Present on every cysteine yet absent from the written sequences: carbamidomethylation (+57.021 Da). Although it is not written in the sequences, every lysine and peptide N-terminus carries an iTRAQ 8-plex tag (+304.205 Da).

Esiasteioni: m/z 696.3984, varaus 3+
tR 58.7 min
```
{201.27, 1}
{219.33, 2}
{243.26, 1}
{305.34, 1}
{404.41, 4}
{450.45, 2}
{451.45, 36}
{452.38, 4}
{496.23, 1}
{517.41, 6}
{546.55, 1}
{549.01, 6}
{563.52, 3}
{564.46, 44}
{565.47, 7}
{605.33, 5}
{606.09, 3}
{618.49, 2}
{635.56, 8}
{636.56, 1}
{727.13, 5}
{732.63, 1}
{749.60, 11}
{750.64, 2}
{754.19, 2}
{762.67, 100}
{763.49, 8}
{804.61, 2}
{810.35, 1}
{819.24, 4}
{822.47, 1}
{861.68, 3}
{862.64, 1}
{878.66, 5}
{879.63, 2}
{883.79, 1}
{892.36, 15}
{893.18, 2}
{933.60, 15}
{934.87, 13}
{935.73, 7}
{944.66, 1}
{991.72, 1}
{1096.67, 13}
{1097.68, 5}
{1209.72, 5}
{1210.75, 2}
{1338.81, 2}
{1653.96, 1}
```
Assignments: {"451.45": "y1", "564.46": "y2", "635.56": "y3", "749.60": "y4", "878.66": "y5", "991.72": "y6", "404.41": "b1", "517.41": "b2", "804.61": "b5", "933.60": "b6", "1096.67": "b7", "549.01": "b7^2+", "1209.72": "b8", "605.33": "b8^2+", "1338.81": "b9", "762.67": "b11^2+", "819.24": "b12^2+", "861.68": "y5-17", "452.38": "y1 iso1", "565.47": "y2 iso1", "636.56": "y3 iso1", "750.64": "y4 iso1", "862.64": "y5-17 iso1", "879.63": "y5 iso1", "1097.68": "b7 iso1", "1210.75": "b8 iso1"}
Best match: VITADEYLENALK
Estimated confidence: firm, 99%
Formula: C80[13C]14H155N21[15N]2O29
Monoisotopic mass: 2086.1771 Da
Precursor error: -1.8 ppm
Matched intensity: 79%
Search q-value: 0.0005
Source protein: RCG28487 (Gbp7, A6HW64)
Neutral mass: 2086.173 Da

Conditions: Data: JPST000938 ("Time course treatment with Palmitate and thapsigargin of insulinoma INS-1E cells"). Source organism: Rattus rattus. Experimental condition: material: INS-1E insulinoma cells; strain: INS-1E. Digestion was done with trypsin. Spectra from LTQ Orbitrap Velos, fragmentation method CID. Expect fragment mass errors of up to 0.5 m/z.